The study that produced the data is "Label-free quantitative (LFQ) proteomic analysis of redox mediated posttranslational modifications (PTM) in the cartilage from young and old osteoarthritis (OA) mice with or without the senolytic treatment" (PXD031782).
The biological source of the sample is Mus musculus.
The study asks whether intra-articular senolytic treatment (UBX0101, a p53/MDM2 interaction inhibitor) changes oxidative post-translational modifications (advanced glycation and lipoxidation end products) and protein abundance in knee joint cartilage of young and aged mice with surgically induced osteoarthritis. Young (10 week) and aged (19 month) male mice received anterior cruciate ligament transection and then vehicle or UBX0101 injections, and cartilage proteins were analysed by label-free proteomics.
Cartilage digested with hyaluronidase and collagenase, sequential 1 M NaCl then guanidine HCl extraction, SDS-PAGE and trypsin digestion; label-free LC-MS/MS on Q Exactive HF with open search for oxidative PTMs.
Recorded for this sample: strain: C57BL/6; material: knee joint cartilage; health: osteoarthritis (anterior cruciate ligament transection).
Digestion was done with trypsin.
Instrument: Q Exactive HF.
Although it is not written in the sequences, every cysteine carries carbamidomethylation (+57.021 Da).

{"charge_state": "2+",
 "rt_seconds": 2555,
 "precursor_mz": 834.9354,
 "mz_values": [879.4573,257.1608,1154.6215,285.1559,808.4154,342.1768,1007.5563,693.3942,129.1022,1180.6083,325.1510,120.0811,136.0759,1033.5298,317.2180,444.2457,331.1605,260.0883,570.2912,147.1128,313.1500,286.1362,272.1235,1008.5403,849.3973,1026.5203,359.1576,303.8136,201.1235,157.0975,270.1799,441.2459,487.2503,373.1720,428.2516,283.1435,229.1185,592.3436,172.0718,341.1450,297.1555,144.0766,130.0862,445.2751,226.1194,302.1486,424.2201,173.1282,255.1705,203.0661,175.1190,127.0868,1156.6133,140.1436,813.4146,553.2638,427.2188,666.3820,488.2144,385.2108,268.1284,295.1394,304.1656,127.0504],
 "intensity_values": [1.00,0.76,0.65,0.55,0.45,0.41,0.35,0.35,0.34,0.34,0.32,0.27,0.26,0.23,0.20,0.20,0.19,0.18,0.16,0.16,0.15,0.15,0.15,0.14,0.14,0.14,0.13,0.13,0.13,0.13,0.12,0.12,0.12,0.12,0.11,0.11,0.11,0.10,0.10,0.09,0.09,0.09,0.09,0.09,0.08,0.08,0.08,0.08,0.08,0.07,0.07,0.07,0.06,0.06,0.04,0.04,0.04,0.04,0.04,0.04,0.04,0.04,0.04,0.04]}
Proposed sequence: (+43.01)-LSDGVFKADTFQGLK, 90%
Formula: C75H117N19O24
Calculated monoisotopic mass: 1667.8519 Da
Matched intensity: 46%
From protein: Prolargin (Prelp, Q9JK53)
Protein's organism: Mus musculus
Precursor neutral mass: 1667.856 Da
Annotation:
  120.0811 F immonium
  129.1022 a1+
  130.0862 y1-NH3+
  147.1128 y1+
  157.0975 b1+
  203.0661 int SD
  226.1194 b2-H2O+
  260.0883 int SDG
  272.1235 int DGV
  304.1656 int GVF
  317.2180 y3+
  331.1605 a3+
  341.1450 b3-H2O+
  359.1576 b3+
  428.2516 y4-NH3+
  445.2751 y4+
  592.3436 y5+
  693.3942 y6+
  808.4154 y7+
  879.4573 y8+
  1007.5563 y9+
  1154.6215 y10+